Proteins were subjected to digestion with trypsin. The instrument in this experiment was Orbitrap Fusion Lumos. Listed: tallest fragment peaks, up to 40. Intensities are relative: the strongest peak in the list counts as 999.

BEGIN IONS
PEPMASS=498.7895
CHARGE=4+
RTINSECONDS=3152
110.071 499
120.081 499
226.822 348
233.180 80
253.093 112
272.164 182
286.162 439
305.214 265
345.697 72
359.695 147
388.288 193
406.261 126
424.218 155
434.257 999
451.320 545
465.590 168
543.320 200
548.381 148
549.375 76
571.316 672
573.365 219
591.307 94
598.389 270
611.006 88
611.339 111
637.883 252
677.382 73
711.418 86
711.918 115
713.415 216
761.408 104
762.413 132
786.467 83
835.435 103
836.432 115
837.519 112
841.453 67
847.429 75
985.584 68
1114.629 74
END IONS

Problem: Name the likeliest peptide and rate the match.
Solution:
#1 (tmtpro)-EHFEK(tmtpro)DFK(tmtpro) 0.99

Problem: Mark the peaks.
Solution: H immonium (110.07) | F immonium (120.08) | b2^2 (286.16) | whole tag (305.21) | b3^2 (359.70) | a1 (406.26) | b4^2 (424.22) | b1 (434.26) | y1 (451.32) | b6^3 (465.59) | a2 (543.32) | b2 (571.32) | y4^2 (573.37) | y2 (598.39) | y5^2 (637.88) | EK(tmtpro)D internal (677.38) | y6^2 (711.42) | y6^2 13C (711.92) | y3 (713.42) | b7-H2O^2 (762.41) | b4 (847.43)